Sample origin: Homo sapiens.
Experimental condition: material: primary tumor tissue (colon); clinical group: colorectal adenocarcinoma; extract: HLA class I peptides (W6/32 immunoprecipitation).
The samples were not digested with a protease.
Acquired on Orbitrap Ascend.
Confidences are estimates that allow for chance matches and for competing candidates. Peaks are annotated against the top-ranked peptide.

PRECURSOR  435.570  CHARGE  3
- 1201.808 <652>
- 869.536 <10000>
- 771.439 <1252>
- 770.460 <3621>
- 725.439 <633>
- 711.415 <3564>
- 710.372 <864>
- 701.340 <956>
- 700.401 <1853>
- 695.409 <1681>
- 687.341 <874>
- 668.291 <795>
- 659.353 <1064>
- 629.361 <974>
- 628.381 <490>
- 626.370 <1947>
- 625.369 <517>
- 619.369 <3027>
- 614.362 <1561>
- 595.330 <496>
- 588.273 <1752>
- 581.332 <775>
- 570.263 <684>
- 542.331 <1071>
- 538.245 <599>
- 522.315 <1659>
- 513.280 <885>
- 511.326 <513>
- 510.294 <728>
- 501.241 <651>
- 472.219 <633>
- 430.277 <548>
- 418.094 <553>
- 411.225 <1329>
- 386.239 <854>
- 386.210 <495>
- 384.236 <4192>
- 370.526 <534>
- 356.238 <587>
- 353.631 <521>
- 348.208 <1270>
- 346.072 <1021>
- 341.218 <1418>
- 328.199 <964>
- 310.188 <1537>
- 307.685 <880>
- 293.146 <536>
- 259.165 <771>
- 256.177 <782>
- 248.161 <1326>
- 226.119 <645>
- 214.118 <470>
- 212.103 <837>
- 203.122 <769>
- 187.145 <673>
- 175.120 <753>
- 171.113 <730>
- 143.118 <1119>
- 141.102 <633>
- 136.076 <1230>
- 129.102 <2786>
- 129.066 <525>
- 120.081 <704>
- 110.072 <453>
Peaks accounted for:
248.16: y2
411.23: y3
510.29: y4
581.33: y5
710.37: y6
256.18: b2
384.24: b3
595.33: b5
129.10: y1-H2O
120.08: b2-NH3++
356.24: a3
136.08: immonium Y
Interpretation: RVQPNEAVYTK
Conf.: almost certain
Could also be: none in contention
PTMs: none; Elemental formula: C57H93N17O18; Monoisotopic mass: 1303.6884 Da; Explained intensity: 20%; Backbone bonds with an ion: 7 of 10; Protein match: Glucose-6-phosphate 1-dehydrogenase (G6PD, P11413); Protein positions: 393-403; Protein's organism: Homo sapiens; Order not fixed by the main ion series: R1-V2, P4-N5, T10-K11